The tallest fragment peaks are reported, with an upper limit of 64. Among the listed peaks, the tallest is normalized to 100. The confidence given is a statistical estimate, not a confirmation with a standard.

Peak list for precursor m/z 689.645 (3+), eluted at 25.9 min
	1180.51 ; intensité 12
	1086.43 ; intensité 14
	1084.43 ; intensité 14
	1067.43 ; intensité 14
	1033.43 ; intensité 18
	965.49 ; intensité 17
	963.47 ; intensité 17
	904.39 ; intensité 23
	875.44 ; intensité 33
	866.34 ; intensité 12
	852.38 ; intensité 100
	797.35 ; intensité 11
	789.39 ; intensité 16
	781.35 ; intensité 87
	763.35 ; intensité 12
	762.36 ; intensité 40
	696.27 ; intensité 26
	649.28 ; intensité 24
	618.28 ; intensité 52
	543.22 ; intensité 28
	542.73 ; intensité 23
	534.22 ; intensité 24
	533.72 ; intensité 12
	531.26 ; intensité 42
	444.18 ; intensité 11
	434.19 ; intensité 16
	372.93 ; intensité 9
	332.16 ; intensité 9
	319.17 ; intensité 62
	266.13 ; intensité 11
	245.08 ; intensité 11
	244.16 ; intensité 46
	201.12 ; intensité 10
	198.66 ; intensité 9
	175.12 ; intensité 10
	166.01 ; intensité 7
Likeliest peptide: QQGHFDSTNSLAYSPDGSR
Estimated probability: 90%
Elemental formula: C86H127N27O33; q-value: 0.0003; From protein: Periodic tryptophan protein 2 (PWP2, P25635)
Peak labels: 852.38: y8, 781.35: y7, 319.17: y3, 618.28: y6, 531.26: y5, 543.22: b10-NH3++, 696.27: b6-NH3, 542.73: b10-H2O++, 1084.43: b10-H2O, 266.13: y5++, 175.12: y1, 201.12: internal SL

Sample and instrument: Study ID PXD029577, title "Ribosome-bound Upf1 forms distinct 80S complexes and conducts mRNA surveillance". The sample was sourced from Saccharomyces cerevisiae. The sample: method: Orbitrap Fusion Lumos, C-terminal FLAG tag dataset. The sample was digested using trypsin.